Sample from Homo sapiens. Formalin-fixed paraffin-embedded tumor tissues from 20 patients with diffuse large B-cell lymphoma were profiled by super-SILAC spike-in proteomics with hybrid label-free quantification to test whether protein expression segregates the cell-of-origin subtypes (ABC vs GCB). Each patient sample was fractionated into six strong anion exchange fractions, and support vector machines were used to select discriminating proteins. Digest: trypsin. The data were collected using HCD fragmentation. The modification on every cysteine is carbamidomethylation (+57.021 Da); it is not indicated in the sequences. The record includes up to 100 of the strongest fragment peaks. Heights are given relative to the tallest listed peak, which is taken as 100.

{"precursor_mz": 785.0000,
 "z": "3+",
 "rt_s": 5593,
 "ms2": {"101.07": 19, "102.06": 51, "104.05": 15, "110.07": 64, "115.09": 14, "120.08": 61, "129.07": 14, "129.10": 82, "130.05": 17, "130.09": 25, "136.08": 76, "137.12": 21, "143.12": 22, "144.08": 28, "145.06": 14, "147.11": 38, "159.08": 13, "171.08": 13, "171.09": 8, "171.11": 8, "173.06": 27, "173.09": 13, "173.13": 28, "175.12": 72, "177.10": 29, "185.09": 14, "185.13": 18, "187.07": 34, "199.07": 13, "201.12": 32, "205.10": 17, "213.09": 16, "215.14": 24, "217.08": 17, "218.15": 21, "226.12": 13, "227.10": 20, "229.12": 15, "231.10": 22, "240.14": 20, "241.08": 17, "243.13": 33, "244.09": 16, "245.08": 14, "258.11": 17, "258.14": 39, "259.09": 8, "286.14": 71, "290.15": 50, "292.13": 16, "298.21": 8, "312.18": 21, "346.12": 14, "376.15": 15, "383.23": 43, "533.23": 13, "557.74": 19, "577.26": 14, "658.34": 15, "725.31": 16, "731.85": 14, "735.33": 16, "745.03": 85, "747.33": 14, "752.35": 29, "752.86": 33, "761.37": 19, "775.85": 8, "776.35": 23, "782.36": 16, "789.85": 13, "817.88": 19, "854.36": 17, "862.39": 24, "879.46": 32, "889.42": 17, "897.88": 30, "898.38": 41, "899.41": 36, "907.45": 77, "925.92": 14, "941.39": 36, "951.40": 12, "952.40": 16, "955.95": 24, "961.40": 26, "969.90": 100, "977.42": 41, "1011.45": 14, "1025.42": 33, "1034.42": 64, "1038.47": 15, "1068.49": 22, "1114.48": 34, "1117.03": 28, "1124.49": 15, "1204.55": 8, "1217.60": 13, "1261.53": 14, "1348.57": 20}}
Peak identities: y(1) +R (175.12) | y(2) +D (290.15) | y(4) +QD (533.23) | y(7) +ESL (862.39) | y(8) +D (977.42) | y(9) +H (1114.48) | y(9)++ (557.74) | y(10) +F (1261.53) | y(11) +S (1348.57) | y(12)++ +T (725.31) | y(13)++ +E (789.85) | y(14)++ +E (854.36) | y(15)++ +S (897.88) | y(16)++ +S (941.39) | y(17)++ +G (969.90) | y(18)++ +E (1034.42) | b(2) +N[Deamidated]G (173.06) | b(3) +L (286.14) | y(17)-NH3++ (961.40) | y(18)-H2O++ (1025.42) | a(2) (145.06) | a(3) (258.14) | int. SEE (346.12) | imm. Q (101.07) | imm. E (102.06) | imm. H (110.07) | imm. F (120.08) | y(15)++ isotope (898.38)
Best match: N[Deamidated]GLEGSSEETSFHDESLQDDR (99%)
Modifications: deamidation on N1
Precursor mass error: +6.6 ppm
Organism: Homo sapiens
Precursor neutral mass: 2351.978 Da